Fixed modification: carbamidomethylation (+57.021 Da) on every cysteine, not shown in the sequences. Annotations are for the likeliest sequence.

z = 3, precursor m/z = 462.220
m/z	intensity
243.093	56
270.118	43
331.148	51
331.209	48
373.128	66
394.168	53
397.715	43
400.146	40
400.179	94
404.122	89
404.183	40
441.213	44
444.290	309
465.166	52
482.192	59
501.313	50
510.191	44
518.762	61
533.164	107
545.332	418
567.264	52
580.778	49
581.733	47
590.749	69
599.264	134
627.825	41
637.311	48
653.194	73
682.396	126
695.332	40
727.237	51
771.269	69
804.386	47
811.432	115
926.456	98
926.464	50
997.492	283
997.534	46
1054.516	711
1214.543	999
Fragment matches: y3+ +VGR = 331.209; y4+ +I = 444.290; y5+ +T = 545.332; y6+ +H = 682.396; y7+ +E = 811.432; y8+ +D = 926.464; y9+ +A = 997.492; y10+ +G = 1054.516; y11+ +C = 1214.543; b3+ +GLC = 331.148; y7-NH3++ = 397.715; y10-H2O++ = 518.762; y11-NH3++ = 599.264; internal CGAD = 404.122
Likeliest peptide: GLCGADEHTIVGR
Assignment confidence: firm
Molecular formula: C56H93N19O20S
Theoretical neutral mass: 1383.6565 Da
Bonds covered: 9 of 12
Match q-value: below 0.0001

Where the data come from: enzyme=trypsin.